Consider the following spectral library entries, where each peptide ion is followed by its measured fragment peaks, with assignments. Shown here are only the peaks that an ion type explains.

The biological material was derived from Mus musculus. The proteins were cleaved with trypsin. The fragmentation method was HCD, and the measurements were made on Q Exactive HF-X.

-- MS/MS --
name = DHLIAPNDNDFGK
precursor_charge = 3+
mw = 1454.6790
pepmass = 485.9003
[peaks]
366.177 / 999 "b3"
550.298 / 720 "b5"
147.113 / 697 "y1"
253.093 / 685 "b2"
129.102 / 676 "y1-H2O"
479.262 / 580 "b4"
120.081 / 473 "immonium F"
130.086 / 411 "y1-NH3"
204.134 / 309 "y2"
351.203 / 283 "y3"
695.295 / 213 "y6"
580.271 / 179 "y5"
809.340 / 161 "y7"
445.188 / 157 "y8-NH3 2+"
453.703 / 134 "y8 2+"
451.265 / 130 "a4"
466.231 / 118 "y4"
655.286 / 115 "b12 2+"
792.308 / 108 "y7-NH3"
327.130 / 107 "internal-PND"
Confidence in the match: 0.99

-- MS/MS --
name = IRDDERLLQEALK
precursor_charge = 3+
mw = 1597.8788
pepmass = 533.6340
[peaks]
670.352 / 999 "b11 2+"
634.833 / 797 "b10 2+"
500.247 / 613 "b4"
129.102 / 610 "y1-H2O"
147.113 / 553 "y1"
550.328 / 464 "y9 2+"
726.894 / 437 "b12 2+"
130.086 / 410 "y1-NH3"
656.355 / 253 "y11-H2O 2+"
570.313 / 209 "b9 2+"
260.196 / 129 "y2"
506.283 / 89 "b8 2+"
331.232 / 71 "y3"
385.221 / 71 "b3"
253.165 / 62 "b2-NH3"
527.961 / 54 "prec-NH3 3+"
393.199 / 50 "b6 2+"
701.414 / 49 "y6"
242.186 / 42 "y2-H2O"
Confidence in the match: 0.99

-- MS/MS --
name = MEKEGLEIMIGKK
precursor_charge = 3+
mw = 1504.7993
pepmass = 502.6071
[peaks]
129.102 / 999 "y1-H2O"
576.357 / 650 "y5"
445.313 / 571 "y4"
147.113 / 430 "y1"
332.229 / 417 "y3"
104.053 / 373 "immonium M"
689.443 / 270 "y6"
817.366 / 262 "b7"
130.087 / 257 "y1-NH3"
623.370 / 158 "y11 2+"
233.095 / 141 "a2"
275.208 / 112 "y2"
930.458 / 111 "b8"
818.474 / 110 "y7"
678.883 / 108 "y12-H2O 2+"
261.090 / 100 "b2"
688.327 / 99 "b6"
687.884 / 93 "y12 2+"
299.207 / 78 "internal-IGK"
1117.620 / 76 "y10"
Confidence in the match: 0.99

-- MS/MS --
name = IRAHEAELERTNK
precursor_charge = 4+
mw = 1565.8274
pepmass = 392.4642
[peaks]
129.102 / 999 "y1-H2O"
478.289 / 813 "b4"
239.648 / 657 "b4 2+"
147.113 / 510 "y1"
304.168 / 479 "b5 2+"
339.687 / 444 "b6 2+"
130.086 / 399 "y1-NH3"
404.210 / 399 "b7 2+"
480.758 / 357 "y8 2+"
173.092 / 302 "y3-NH3 2+"
445.239 / 211 "y7 2+"
760.426 / 208 "y6"
545.280 / 199 "y9 2+"
647.342 / 196 "y5"
110.072 / 186 "immonium H"
388.212 / 184 "prec-NH3 4+"
253.165 / 171 "b2-NH3"
380.718 / 152 "y6 2+"
536.271 / 148 "y9-H2O 2+"
270.191 / 123 "b2"
Confidence in the match: 0.99

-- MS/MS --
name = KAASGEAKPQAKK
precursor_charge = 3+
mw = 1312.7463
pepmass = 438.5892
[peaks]
129.103 / 999 "y1-H2O"
147.113 / 297 "y1"
130.087 / 155 "y1-NH3"
571.358 / 132 "y5"
593.335 / 116 "y12 2+"
432.914 / 94 "prec-NH3 3+"
557.812 / 75 "y11 2+"
200.139 / 63 "b2"
544.273 / 62 "b6"
130.104 / 59 "y1-H2O 13C"
615.302 / 56 "b7"
522.287 / 53 "y10 2+"
275.205 / 39 "y2"
102.055 / 38 "immonium E"
286.179 / 37 "y5 2+"
584.317 / 36 "b12 2+"
101.107 / 36 "a1"
415.227 / 36 "b5"
297.153 / 35 "internal-PQA"
527.242 / 31 "b6-NH3"
432.580 / 29 "prec-H2O 3+"
Confidence in the match: 0.99

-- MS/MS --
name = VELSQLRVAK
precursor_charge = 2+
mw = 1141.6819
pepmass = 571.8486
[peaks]
229.118 / 999 "b2"
201.123 / 700 "a2"
801.495 / 493 "y7"
914.579 / 442 "y8"
457.792 / 402 "y8 2+"
86.097 / 269 "immonium L/I"
522.314 / 209 "y9 2+"
147.113 / 203 "y1"
714.461 / 170 "y6"
129.102 / 144 "y1-H2O"
586.405 / 131 "y5"
218.151 / 99 "y2"
473.319 / 89 "y4"
84.081 / 89 "immonium K-NH3"
342.203 / 85 "b3"
130.086 / 74 "y1-NH3"
1043.620 / 71 "y9"
513.306 / 69 "y9-H2O 2+"
401.251 / 60 "y7 2+"
996.587 / 57 "b9"
826.481 / 54 "b7"
317.218 / 49 "y3"
562.843 / 47 "prec-H2O 2+"
102.055 / 43 "immonium E"
697.438 / 36 "y6-NH3"
784.466 / 33 "y7-NH3"
413.740 / 30 "b7 2+"
449.280 / 23 "y8-NH3 2+"
216.096 / 22 "internal-SQ"
Confidence in the match: 0.99